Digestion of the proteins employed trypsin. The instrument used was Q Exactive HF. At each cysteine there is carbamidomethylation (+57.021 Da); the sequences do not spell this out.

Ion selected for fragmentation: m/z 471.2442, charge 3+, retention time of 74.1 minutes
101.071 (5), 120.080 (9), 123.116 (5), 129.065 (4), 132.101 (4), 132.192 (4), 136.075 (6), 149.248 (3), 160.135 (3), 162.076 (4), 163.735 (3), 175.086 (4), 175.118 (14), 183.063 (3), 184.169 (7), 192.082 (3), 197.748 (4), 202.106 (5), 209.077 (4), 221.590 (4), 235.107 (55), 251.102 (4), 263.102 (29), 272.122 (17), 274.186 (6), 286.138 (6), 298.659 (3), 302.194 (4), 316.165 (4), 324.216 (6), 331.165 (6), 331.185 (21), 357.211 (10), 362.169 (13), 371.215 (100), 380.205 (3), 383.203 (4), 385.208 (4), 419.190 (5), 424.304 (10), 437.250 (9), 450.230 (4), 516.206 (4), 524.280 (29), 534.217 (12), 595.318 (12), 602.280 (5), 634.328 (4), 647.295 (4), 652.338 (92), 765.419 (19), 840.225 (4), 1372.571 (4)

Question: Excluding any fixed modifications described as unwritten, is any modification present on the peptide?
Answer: None.

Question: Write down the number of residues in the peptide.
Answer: It has 13 residues.

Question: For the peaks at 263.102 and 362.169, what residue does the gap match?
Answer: The two peaks differ by 99.067; this matches valine (V), residue mass 99.068.

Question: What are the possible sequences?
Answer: DFVGDIIGASYVR (99%)

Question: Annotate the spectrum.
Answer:
- 101.07: int(GA-CO)
- 120.08: immonium F
- 129.07: int(GA)
- 136.08: immonium Y
- 175.12: y1
- 235.11: a2
- 251.10: int(SY)
- 263.10: b2
- 272.12: int(VGD)
- 274.19: y2
- 286.14: int(GDI)
- 362.17: b3
- 385.21: int(VGDI)
- 419.19: b4
- 437.25: y3
- 516.21: b5-H2O
- 524.28: y4
- 534.22: b5
- 595.32: y5
- 634.33: y6-H2O
- 647.30: b6
- 652.34: y6
- 765.42: y7

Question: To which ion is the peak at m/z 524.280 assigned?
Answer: That peak, m/z 524.280, is y4: the last 4 residues (SYVR), charge 1+.

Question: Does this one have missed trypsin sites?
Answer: None.

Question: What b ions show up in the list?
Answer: b2, b3, b4, b5 and b6.

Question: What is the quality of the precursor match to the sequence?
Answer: The error is -2.5 ppm relative to the theoretical m/z of 471.2454.